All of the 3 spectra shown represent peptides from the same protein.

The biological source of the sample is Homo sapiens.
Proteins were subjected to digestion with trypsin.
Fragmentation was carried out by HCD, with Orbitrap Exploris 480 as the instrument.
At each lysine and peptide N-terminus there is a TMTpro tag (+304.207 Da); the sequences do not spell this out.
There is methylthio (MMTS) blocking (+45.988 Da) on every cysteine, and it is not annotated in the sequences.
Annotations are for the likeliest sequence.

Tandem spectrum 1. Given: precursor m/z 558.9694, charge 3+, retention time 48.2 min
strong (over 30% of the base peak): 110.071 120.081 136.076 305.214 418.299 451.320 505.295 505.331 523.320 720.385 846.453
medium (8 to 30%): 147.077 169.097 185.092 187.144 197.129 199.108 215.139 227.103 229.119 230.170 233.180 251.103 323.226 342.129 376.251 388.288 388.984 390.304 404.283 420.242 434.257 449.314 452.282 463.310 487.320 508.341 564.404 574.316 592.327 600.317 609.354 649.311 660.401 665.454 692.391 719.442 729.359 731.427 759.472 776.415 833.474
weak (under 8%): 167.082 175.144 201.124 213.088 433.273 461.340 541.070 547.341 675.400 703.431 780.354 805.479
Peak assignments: y1 +K (451.320) | y2 +C (600.317) | y3 +E (729.359) | b1 +A (376.251) | b2 +E (505.295) | b3 +S (592.327) | b4 +Q (720.385) | b5 +L (833.474) | b3-H2O (574.316) | a4 (692.391) | a5 (805.479) | tag ion (305.214)
Potential peptides:
1. AESQLLECK (0.99)

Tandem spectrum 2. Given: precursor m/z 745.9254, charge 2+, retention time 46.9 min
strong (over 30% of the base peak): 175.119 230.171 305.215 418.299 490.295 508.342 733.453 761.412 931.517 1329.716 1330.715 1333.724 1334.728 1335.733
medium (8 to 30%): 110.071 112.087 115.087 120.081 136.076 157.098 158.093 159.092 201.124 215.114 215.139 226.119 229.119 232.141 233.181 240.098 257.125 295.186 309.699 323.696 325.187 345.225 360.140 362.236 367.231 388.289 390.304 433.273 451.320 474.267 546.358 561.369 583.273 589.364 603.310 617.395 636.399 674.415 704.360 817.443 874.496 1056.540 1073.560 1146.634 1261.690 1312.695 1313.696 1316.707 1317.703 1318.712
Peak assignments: y1 +R (175.119) | y2 +G (232.141) | y3 +I (345.225) | y4 +E (474.267) | y5 +E (603.310) | y6 +T (704.360) | y7 +L (817.443) | y9 +QQ (1073.560) | b1 +I (418.299) | b2 +Q (546.358) | b3 +Q (674.415) | b7 (1146.634) | y1-NH3 (158.093) | y2-NH3 (215.114) | y9-NH3 (1056.540) | a1 (390.304) | TEE internal (360.140) | imm R-NH3 (112.087) | tag ion (305.215)
Potential peptides:
1. IQQLTEEIGR (0.99)

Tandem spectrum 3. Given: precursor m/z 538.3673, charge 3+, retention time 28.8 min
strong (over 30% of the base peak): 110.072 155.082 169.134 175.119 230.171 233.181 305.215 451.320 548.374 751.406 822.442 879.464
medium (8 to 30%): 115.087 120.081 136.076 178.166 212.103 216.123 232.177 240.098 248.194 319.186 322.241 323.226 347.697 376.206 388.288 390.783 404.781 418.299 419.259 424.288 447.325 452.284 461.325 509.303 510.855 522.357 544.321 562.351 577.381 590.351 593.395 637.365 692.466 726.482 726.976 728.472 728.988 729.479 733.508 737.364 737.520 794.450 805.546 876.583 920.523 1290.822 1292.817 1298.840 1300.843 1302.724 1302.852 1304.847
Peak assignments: y1 +K (451.320) | y2 +A (522.357) | y3 +A (593.395) | y4 +V (692.466) | y5 +I (805.546) | y6 +A (876.583) | b1 +K (737.520) | b2 2+ +A (404.781) | b3 2+ +I (461.325) | b4 2+ +V (510.855) | tag ion (305.215)
Potential peptides:
1. KAIVAAK (0.99)

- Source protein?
  Nucleoprotein TPR (TPR, P12270).